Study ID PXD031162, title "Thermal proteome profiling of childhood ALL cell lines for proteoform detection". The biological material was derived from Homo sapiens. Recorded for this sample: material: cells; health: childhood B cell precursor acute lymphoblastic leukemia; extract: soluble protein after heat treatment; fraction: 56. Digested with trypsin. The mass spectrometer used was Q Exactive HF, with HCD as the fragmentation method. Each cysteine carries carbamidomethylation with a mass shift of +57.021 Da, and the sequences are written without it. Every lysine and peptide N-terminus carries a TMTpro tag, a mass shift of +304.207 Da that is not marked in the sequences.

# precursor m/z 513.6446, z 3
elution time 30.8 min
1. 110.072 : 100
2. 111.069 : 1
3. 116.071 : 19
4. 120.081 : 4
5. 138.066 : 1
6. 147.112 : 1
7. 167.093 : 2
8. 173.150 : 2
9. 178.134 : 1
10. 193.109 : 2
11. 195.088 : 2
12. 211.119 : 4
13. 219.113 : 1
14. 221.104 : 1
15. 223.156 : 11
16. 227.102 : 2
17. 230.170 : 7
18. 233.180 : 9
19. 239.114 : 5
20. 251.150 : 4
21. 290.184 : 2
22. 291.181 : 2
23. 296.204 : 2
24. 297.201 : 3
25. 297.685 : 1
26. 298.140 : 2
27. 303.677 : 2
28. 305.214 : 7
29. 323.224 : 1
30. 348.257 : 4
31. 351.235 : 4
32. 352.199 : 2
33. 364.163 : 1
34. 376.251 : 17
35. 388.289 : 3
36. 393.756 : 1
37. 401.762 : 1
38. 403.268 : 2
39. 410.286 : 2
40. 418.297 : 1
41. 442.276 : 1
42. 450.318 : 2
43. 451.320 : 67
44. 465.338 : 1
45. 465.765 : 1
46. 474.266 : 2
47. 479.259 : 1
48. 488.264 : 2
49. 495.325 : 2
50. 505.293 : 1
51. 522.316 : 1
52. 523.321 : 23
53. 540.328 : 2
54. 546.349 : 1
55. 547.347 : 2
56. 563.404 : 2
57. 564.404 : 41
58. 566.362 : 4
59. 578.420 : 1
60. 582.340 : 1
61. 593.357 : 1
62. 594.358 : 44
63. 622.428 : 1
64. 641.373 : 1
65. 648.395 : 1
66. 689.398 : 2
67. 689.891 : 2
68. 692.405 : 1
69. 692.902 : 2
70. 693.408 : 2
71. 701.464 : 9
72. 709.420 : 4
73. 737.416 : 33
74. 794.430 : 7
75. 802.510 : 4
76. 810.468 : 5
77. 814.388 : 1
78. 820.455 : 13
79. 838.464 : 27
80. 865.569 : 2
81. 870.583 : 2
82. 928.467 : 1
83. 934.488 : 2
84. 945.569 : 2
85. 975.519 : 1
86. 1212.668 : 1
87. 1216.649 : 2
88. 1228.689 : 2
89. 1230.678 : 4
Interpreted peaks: 110.072 [imm. H], 120.081 [imm. F], 211.119 [internal-TH-28], 219.113 [internal-FA], 221.104 [internal-TH-18], 223.156 [internal-HI-28], 239.114 [internal-TH], 251.150 [internal-HI], 305.214 [cleaved tag], 348.257 [a1], 351.235 [y3^2], 352.199 [internal-THI], 376.251 [b1], 401.762 [y4^2], 451.320 [y1], 479.259 [b6-18^2], 488.264 [b6^2], 495.325 [a2], 523.321 [b2], 564.404 [y2], 566.362 [a3], 582.340 [y7^2], 594.358 [b3], 701.464 [y3], 709.420 [a4], 737.416 [b4], 802.510 [y4], 810.468 [a5], 820.455 [b5-18], 838.464 [b5], 945.569 [y5], 975.519 [b6]
Call: AFAE[+14.0157]THIK
ID confidence: 0.90
Lower-ranked matches: none close
Mods: methylation on E4
Molecular formula: C59[13C]14H117N13[15N]4O18
Explained intensity: 78%
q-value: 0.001
From protein: Leucine-rich PPR motif-containing protein, mitochondrial (LRPPRC, P42704)